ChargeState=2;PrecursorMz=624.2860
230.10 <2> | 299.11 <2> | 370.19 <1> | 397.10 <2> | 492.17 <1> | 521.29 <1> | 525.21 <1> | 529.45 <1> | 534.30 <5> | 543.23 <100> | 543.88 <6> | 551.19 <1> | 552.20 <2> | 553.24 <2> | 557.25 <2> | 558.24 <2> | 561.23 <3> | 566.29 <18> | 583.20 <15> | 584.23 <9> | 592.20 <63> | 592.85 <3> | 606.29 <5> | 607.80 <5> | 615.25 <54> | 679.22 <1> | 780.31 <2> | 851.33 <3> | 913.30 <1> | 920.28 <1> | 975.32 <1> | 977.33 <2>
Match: (tmt)-S(ph)AGTATQM(ox)R, almost certain, 99%
Modifications: a TMT 6/10/11-plex tag on the N-terminus, phosphorylation on S1 and oxidation on M8; Chemical formula: C43[13C]4H84N14[15N]O20PS; Share of listed intensity explained: 21%; Bonds covered: 2 of 8; From protein: Bcl2-associated agonist of cell death (BAD, Q92934); Organism: Homo sapiens; Measured neutral mass: 1246.557 Da
Assignments: b2-H3PO4+ 370.19, b1+ 397.10, b3+ 525.21, y4-NH3+ 534.30, precursor-H2O++ 615.25, b5-H2O+ 679.22, y8+ 851.33

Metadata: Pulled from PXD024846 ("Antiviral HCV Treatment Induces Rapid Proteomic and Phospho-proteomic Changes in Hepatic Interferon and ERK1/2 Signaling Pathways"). Organism of origin: Homo sapiens. Experimental condition: material: liver biopsy; clinical group: chronic hepatitis C virus infection; treatment: before and after direct-acting antiviral therapy mixed in TMT plex. The mass spectrometer used for acquisition was Orbitrap Fusion. Expect fragment mass errors of up to 0.5 m/z.